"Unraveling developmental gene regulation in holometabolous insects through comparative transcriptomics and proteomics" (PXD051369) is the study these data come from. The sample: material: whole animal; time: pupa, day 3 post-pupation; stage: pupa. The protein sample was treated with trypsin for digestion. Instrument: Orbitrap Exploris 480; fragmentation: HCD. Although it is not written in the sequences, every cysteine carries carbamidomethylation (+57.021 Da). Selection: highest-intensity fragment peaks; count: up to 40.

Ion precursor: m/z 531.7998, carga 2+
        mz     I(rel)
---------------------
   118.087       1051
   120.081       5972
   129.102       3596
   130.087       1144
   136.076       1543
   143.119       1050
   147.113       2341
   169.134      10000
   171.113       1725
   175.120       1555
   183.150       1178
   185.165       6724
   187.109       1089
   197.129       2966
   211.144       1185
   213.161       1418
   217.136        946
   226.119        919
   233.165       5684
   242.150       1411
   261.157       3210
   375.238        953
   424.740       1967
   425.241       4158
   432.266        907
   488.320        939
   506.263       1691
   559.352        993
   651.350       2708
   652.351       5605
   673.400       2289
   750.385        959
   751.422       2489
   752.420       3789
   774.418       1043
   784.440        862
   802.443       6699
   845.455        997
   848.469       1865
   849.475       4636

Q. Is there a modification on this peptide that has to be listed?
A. No, nothing to report.

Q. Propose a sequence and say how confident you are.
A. FIENAIVTR (near certain, 99%)

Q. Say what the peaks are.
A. 802.443 is y7, 120.081 is imm F, 233.165 is a2, 261.157 is b2, 673.400 is y6, 175.120 is y1, 559.352 is y5, 375.238 is y3, 488.320 is y4, 784.440 is y7-18